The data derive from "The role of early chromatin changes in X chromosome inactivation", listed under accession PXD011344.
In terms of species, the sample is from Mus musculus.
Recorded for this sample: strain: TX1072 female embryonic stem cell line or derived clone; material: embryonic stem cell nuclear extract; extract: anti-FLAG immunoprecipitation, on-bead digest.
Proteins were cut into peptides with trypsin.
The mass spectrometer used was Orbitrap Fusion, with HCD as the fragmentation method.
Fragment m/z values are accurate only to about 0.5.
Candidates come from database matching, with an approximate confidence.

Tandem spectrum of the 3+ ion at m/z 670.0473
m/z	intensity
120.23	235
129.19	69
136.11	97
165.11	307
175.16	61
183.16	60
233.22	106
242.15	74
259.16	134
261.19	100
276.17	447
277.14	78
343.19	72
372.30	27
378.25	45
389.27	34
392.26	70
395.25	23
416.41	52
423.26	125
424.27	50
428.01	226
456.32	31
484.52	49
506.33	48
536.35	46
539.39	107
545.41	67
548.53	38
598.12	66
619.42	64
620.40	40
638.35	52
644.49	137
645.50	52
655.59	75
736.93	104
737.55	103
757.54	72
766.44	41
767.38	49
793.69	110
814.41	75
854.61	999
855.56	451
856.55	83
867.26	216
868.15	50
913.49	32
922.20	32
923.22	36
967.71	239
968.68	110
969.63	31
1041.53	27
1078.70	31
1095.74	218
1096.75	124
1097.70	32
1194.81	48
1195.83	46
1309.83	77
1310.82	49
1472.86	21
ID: FQFLYDVQLPIVEKIR
Est. probability: 99%
Modifications: none; Molecular formula: C97H150N22O24; Matched intensity: 74%; Bond coverage: 13 of 15; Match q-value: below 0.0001; Protein's organism: Mus musculus; Residues whose order the peaks leave open: F1-Q2, K14-I15
Fragment ions: 175.16 = y1; 416.41 = y3; 545.41 = y4; 644.49 = y5; 757.54 = y6; 854.61 = y7; 428.01 = y7++; 967.71 = y8; 484.52 = y8++; 1095.74 = y9; 548.53 = y9++; 1194.81 = y10; 598.12 = y10++; 1309.83 = y11; 655.59 = y11++; 1472.86 = y12; 736.93 = y12++; 793.69 = y13++; 867.26 = y14++; 276.17 = b2; 423.26 = b3; 536.35 = b4; 814.41 = b6; 913.49 = b7; 1041.53 = b8; 1078.70 = y9-NH3; 539.39 = y9-H2O++; 922.20 = y15-H2O++; 259.16 = b2-NH3; 395.25 = a3; 120.23 = immonium F; 136.11 = immonium Y; 645.50 = y5 M+1; 855.56 = y7 M+1; 968.68 = y8 M+1; 1096.75 = y9 M+1; 1310.82 = y11 M+1